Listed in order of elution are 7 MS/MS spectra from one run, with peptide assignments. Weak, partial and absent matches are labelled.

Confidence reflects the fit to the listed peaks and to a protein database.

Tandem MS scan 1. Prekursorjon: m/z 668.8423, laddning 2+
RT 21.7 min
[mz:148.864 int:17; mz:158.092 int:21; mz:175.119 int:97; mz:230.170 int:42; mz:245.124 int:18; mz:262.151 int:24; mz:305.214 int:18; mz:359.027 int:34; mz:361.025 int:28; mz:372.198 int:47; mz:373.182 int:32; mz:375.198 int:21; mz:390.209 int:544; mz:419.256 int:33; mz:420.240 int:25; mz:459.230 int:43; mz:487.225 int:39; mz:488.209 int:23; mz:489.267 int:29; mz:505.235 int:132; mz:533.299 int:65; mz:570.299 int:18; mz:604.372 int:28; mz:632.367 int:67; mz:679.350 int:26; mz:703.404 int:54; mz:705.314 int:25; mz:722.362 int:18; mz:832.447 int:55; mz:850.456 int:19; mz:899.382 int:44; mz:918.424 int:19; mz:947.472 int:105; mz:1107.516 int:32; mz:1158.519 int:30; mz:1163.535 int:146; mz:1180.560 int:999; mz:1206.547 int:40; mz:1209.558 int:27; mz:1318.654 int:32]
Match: [TMTpro]-NNVAEN[Deamidated]QSR - 99%
Calculated monoisotopic mass: 1335.6703 Da; Backbone bonds with an ion: 8 of 8; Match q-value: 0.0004; Protein's organism: Mus musculus; Observed mass: 1335.670 Da; Order not fixed by the main ion series: none
Assigned peaks:
[mz:148.864 int:17 ?; mz:158.092 int:21 y1-NH3; mz:175.119 int:97 y1; mz:230.170 int:42 ?; mz:245.124 int:18 y2-NH3; mz:262.151 int:24 y2; mz:305.214 int:18 intact tag; mz:359.027 int:34 ?; mz:361.025 int:28 ?; mz:372.198 int:47 y3-H2O; mz:373.182 int:32 y3-NH3; mz:375.198 int:21 ?; mz:390.209 int:544 y3; mz:419.256 int:33 b1; mz:420.240 int:25 ?; mz:459.230 int:43 ?; mz:487.225 int:39 y4-H2O; mz:488.209 int:23 y4-NH3; mz:489.267 int:29 ?; mz:505.235 int:132 y4; mz:533.299 int:65 b2; mz:570.299 int:18 ?; mz:604.372 int:28 a3; mz:632.367 int:67 b3; mz:679.350 int:26 ?; mz:703.404 int:54 b4; mz:705.314 int:25 y6; mz:722.362 int:18 ?; mz:832.447 int:55 b5; mz:850.456 int:19 ?; mz:899.382 int:44 ?; mz:918.424 int:19 y8; mz:947.472 int:105 b6; mz:1107.516 int:32 ?; mz:1158.519 int:30 ?; mz:1163.535 int:146 ?; mz:1180.560 int:999 ?; mz:1206.547 int:40 ?; mz:1209.558 int:27 ?; mz:1318.654 int:32 ?]

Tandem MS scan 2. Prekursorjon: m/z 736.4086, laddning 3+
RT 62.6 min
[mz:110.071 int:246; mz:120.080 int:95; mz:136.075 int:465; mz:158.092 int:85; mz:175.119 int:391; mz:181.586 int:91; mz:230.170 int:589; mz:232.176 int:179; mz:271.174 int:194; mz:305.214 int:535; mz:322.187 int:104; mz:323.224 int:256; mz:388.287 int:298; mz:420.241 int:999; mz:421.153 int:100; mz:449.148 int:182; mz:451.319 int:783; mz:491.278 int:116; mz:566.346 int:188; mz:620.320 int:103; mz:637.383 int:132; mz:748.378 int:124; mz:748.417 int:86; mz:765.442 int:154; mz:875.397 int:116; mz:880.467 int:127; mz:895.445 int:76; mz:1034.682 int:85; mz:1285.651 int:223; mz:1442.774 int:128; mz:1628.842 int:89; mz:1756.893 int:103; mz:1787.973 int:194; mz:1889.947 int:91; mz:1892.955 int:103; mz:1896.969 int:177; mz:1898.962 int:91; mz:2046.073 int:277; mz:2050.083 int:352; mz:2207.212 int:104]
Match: [TMTpro]-N[Deamidated]AEQFK[TMTpro]DQADK[TMTpro] - 99%
Calculated monoisotopic mass: 2206.2051 Da; Backbone bonds with an ion: 10 of 10; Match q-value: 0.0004; Protein's organism: Mus musculus; Observed mass: 2206.204 Da; Order not fixed by the main ion series: none
Assigned peaks:
[mz:110.071 int:246 ?; mz:120.080 int:95 imm F; mz:136.075 int:465 ?; mz:158.092 int:85 ?; mz:175.119 int:391 ?; mz:181.586 int:91 ?; mz:230.170 int:589 ?; mz:232.176 int:179 ?; mz:271.174 int:194 ?; mz:305.214 int:535 intact tag; mz:322.187 int:104 ?; mz:323.224 int:256 ?; mz:388.287 int:298 ?; mz:420.241 int:999 b1; mz:421.153 int:100 ?; mz:449.148 int:182 ?; mz:451.319 int:783 y1; mz:491.278 int:116 b2; mz:566.346 int:188 y2; mz:620.320 int:103 b3; mz:637.383 int:132 y3; mz:748.378 int:124 b4; mz:748.417 int:86 y4-NH3; mz:765.442 int:154 y4; mz:875.397 int:116 ?; mz:880.467 int:127 y5; mz:895.445 int:76 b5; mz:1034.682 int:85 ?; mz:1285.651 int:223 ?; mz:1442.774 int:128 b7; mz:1628.842 int:89 ?; mz:1756.893 int:103 b10; mz:1787.973 int:194 y10; mz:1889.947 int:91 ?; mz:1892.955 int:103 ?; mz:1896.969 int:177 ?; mz:1898.962 int:91 ?; mz:2046.073 int:277 ?; mz:2050.083 int:352 ?; mz:2207.212 int:104 precursor]

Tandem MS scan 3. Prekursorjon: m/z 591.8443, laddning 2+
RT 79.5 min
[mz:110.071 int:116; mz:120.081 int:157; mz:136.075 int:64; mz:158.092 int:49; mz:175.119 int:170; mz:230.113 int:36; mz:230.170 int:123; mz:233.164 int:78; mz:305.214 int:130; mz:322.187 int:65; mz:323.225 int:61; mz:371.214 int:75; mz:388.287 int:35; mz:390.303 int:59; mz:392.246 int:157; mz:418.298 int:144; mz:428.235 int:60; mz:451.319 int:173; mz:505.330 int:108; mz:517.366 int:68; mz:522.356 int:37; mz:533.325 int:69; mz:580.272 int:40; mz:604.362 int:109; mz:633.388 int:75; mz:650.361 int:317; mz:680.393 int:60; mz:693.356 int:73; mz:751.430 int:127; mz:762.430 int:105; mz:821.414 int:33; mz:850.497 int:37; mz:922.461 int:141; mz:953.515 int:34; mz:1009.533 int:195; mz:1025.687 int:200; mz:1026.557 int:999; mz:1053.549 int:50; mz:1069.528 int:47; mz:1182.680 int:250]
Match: [TMTpro]-LN[Deamidated]FAVASR - 99%
Calculated monoisotopic mass: 1181.6729 Da; Backbone bonds with an ion: 6 of 7; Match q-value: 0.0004; Protein's organism: Mus musculus; Observed mass: 1181.674 Da; Order not fixed by the main ion series: A6-S7
Assigned peaks:
[mz:110.071 int:116 ?; mz:120.081 int:157 imm F; mz:136.075 int:64 ?; mz:158.092 int:49 y1-NH3; mz:175.119 int:170 y1; mz:230.113 int:36 ?; mz:230.170 int:123 ?; mz:233.164 int:78 ?; mz:305.214 int:130 intact tag; mz:322.187 int:65 ?; mz:323.225 int:61 ?; mz:371.214 int:75 ?; mz:388.287 int:35 ?; mz:390.303 int:59 a1; mz:392.246 int:157 ?; mz:418.298 int:144 b1; mz:428.235 int:60 ?; mz:451.319 int:173 ?; mz:505.330 int:108 a2; mz:517.366 int:68 ?; mz:522.356 int:37 ?; mz:533.325 int:69 b2; mz:580.272 int:40 ?; mz:604.362 int:109 ?; mz:633.388 int:75 ?; mz:650.361 int:317 y6; mz:680.393 int:60 b3; mz:693.356 int:73 ?; mz:751.430 int:127 b4; mz:762.430 int:105 ?; mz:821.414 int:33 ?; mz:850.497 int:37 b5; mz:922.461 int:141 ?; mz:953.515 int:34 ?; mz:1009.533 int:195 ?; mz:1025.687 int:200 ?; mz:1026.557 int:999 ?; mz:1053.549 int:50 ?; mz:1069.528 int:47 ?; mz:1182.680 int:250 precursor]

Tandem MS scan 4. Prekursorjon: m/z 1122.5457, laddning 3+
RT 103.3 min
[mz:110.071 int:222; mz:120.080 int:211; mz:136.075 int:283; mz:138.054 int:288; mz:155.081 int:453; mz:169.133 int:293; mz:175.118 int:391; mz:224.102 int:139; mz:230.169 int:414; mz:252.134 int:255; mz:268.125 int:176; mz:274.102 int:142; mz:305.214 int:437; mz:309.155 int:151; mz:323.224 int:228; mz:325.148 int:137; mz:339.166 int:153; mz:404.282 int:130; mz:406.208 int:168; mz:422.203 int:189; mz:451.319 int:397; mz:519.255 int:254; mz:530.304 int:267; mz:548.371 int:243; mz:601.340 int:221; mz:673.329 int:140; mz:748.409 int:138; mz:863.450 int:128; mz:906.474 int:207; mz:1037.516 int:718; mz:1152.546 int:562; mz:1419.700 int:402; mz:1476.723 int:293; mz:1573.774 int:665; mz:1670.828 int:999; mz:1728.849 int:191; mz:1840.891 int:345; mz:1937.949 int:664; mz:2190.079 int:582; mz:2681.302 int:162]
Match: SGETGPVGPPGSPGPPGPP[Oxidation]GPPGPGIDMSAFAGLGQR - 60% / SGETGPVGPP[Oxidation]GSPGPPGPPGPPGPGIDMSAFAGLGQR - 10% / SGETGPVGPPGSP[Oxidation]GPPGPPGPPGPGIDMSAFAGLGQR - 10% / SGETGPVGPPGSPGPP[Oxidation]GPPGPPGPGIDMSAFAGLGQR - 10%
The fragments leave the site open.
Protein's organism: Mus musculus; Observed mass: 3364.615 Da
Assigned peaks, assuming the first:
[mz:110.071 int:222 ?; mz:120.080 int:211 imm F; mz:136.075 int:283 ?; mz:138.054 int:288 ?; mz:155.081 int:453 int(GP); mz:169.133 int:293 ?; mz:175.118 int:391 y1; mz:224.102 int:139 ?; mz:230.169 int:414 ?; mz:252.134 int:255 int(GPP); mz:268.125 int:176 ?; mz:274.102 int:142 b3; mz:305.214 int:437 ?; mz:309.155 int:151 int(GPPG); mz:323.224 int:228 ?; mz:325.148 int:137 int(GPP[Oxidation]G); mz:339.166 int:153 int(PPGS); mz:404.282 int:130 ?; mz:406.208 int:168 int(PGPPG); mz:422.203 int:189 int(PGPP[Oxidation]G); mz:451.319 int:397 ?; mz:519.255 int:254 int(PPGPP[Oxidation]G); mz:530.304 int:267 y5; mz:548.371 int:243 ?; mz:601.340 int:221 y6; mz:673.329 int:140 ?; mz:748.409 int:138 y7; mz:863.450 int:128 ?; mz:906.474 int:207 y9; mz:1037.516 int:718 y10; mz:1152.546 int:562 y11; mz:1419.700 int:402 y14; mz:1476.723 int:293 y15; mz:1573.774 int:665 y16; mz:1670.828 int:999 y17; mz:1728.849 int:191 ?; mz:1840.891 int:345 y19; mz:1937.949 int:664 y20; mz:2190.079 int:582 ?; mz:2681.302 int:162 y29]

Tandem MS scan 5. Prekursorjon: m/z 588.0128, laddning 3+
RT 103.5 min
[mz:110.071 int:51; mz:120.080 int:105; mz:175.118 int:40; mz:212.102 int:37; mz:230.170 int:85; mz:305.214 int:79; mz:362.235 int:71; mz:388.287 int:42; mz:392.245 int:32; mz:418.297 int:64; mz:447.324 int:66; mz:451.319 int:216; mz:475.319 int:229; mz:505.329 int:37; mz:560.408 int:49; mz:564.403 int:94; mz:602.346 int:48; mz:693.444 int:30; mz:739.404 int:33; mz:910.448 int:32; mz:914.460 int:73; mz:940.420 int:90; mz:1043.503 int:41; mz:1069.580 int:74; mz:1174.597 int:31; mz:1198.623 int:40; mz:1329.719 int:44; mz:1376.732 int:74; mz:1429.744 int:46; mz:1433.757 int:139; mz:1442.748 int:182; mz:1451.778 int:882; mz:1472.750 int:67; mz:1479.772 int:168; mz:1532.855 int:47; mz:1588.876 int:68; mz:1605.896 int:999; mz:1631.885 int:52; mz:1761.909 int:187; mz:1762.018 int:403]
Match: [TMTpro]-SLLSNLDEIK[TMTpro] + a sodium ion in place of a proton (+21.982 Da) (site open) - 40%
Observed mass: 1761.017 Da
Assigned peaks:
[mz:110.071 int:51 ?; mz:120.080 int:105 ?; mz:175.118 int:40 ?; mz:212.102 int:37 ?; mz:230.170 int:85 ?; mz:305.214 int:79 intact tag; mz:362.235 int:71 ?; mz:388.287 int:42 ?; mz:392.245 int:32 b1; mz:418.297 int:64 ?; mz:447.324 int:66 ?; mz:451.319 int:216 y1; mz:475.319 int:229 ?; mz:505.329 int:37 b2; mz:560.408 int:49 ?; mz:564.403 int:94 y2; mz:602.346 int:48 ?; mz:693.444 int:30 y3; mz:739.404 int:33 ?; mz:910.448 int:32 ?; mz:914.460 int:73 ?; mz:940.420 int:90 ?; mz:1043.503 int:41 ?; mz:1069.580 int:74 b7; mz:1174.597 int:31 ?; mz:1198.623 int:40 b8; mz:1329.719 int:44 ?; mz:1376.732 int:74 ?; mz:1429.744 int:46 ?; mz:1433.757 int:139 ?; mz:1442.748 int:182 ?; mz:1451.778 int:882 ?; mz:1472.750 int:67 ?; mz:1479.772 int:168 ?; mz:1532.855 int:47 ?; mz:1588.876 int:68 ?; mz:1605.896 int:999 ?; mz:1631.885 int:52 ?; mz:1761.909 int:187 ?; mz:1762.018 int:403 precursor]

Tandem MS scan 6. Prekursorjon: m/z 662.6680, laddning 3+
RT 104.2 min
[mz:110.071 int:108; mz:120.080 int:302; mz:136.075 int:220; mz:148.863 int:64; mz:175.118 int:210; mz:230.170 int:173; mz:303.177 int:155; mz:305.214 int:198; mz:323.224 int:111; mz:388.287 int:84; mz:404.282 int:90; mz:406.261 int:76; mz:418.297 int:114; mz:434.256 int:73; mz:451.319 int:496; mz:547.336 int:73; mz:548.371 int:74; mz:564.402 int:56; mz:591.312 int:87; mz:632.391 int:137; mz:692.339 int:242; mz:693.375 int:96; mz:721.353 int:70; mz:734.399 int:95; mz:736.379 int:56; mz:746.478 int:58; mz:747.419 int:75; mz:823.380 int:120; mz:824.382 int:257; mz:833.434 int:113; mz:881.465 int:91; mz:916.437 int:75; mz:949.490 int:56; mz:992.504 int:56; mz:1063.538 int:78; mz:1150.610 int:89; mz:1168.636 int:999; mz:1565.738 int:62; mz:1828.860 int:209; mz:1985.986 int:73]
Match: [TMTpro]-EEEMVASALETVSER as its M+2 isotope - 85%
Calculated monoisotopic mass: 1982.9791 Da; Backbone bonds with an ion: 6 of 14; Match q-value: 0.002; Protein's organism: Mus musculus; Observed mass: 1984.982 Da (M+2 peak); Order not fixed by the main ion series: V5-A8, L9-E10, T11-E14
Assigned peaks:
[mz:110.071 int:108 ?; mz:120.080 int:302 ?; mz:136.075 int:220 ?; mz:148.863 int:64 ?; mz:175.118 int:210 y1; mz:230.170 int:173 ?; mz:303.177 int:155 ?; mz:305.214 int:198 intact tag; mz:323.224 int:111 ?; mz:388.287 int:84 ?; mz:404.282 int:90 ?; mz:406.261 int:76 a1; mz:418.297 int:114 ?; mz:434.256 int:73 b1; mz:451.319 int:496 ?; mz:547.336 int:73 ?; mz:548.371 int:74 ?; mz:564.402 int:56 ?; mz:591.312 int:87 y5; mz:632.391 int:137 ?; mz:692.339 int:242 b3; mz:693.375 int:96 ?; mz:721.353 int:70 ?; mz:734.399 int:95 ?; mz:736.379 int:56 ?; mz:746.478 int:58 ?; mz:747.419 int:75 ?; mz:823.380 int:120 b4; mz:824.382 int:257 b4 isotope; mz:833.434 int:113 y7; mz:881.465 int:91 ?; mz:916.437 int:75 ?; mz:949.490 int:56 ?; mz:992.504 int:56 ?; mz:1063.538 int:78 ?; mz:1150.610 int:89 ?; mz:1168.636 int:999 ?; mz:1565.738 int:62 ?; mz:1828.860 int:209 ?; mz:1985.986 int:73 ?]

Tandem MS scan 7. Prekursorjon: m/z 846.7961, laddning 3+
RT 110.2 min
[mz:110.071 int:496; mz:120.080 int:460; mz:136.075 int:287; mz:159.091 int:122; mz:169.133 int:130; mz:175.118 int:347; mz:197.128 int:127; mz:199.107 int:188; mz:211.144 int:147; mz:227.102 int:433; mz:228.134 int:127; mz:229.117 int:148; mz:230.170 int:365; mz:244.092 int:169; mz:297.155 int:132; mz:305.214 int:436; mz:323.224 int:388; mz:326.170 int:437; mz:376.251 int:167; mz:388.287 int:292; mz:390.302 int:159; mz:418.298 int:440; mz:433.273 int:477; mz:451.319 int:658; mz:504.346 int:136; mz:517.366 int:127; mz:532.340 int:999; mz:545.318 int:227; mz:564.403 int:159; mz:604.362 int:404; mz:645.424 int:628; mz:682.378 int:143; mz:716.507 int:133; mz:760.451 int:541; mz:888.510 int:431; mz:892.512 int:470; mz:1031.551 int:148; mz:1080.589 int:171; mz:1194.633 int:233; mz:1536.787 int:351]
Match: [TMTpro]-GAVIDQLGGDLNSTPLHWAIR as its M+1 isotope - 98%
Calculated monoisotopic mass: 2536.3723 Da; Backbone bonds with an ion: 12 of 20; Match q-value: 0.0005; Protein's organism: Mus musculus; Observed mass: 2537.366 Da (M+1 peak); Order not fixed by the main ion series: G1-A2, G8-L11, S13-T14, P15-L16, W18-I20
Assigned peaks:
[mz:110.071 int:496 imm H; mz:120.080 int:460 ?; mz:136.075 int:287 ?; mz:159.091 int:122 imm W; mz:169.133 int:130 ?; mz:175.118 int:347 y1; mz:197.128 int:127 ?; mz:199.107 int:188 int(TP); mz:211.144 int:147 int(PL); mz:227.102 int:433 ?; mz:228.134 int:127 int(LN); mz:229.117 int:148 int(ID); mz:230.170 int:365 ?; mz:244.092 int:169 int(DQ); mz:297.155 int:132 ?; mz:305.214 int:436 intact tag; mz:323.224 int:388 ?; mz:326.170 int:437 ?; mz:376.251 int:167 ?; mz:388.287 int:292 ?; mz:390.302 int:159 ?; mz:418.298 int:440 ?; mz:433.273 int:477 b2; mz:451.319 int:658 ?; mz:504.346 int:136 a3; mz:517.366 int:127 ?; mz:532.340 int:999 b3; mz:545.318 int:227 y4; mz:564.403 int:159 ?; mz:604.362 int:404 ?; mz:645.424 int:628 b4; mz:682.378 int:143 y5; mz:716.507 int:133 ?; mz:760.451 int:541 b5; mz:888.510 int:431 b6; mz:892.512 int:470 y7; mz:1031.551 int:148 ?; mz:1080.589 int:171 y9; mz:1194.633 int:233 y10; mz:1536.787 int:351 y14]

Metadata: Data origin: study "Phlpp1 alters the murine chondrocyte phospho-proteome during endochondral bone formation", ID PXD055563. The sample comes from Mus musculus. Experimental condition: material: chondrocytes; extract: total protein (unenriched); fraction: 10. Proteolysis: trypsin. MS used: Orbitrap Fusion Lumos.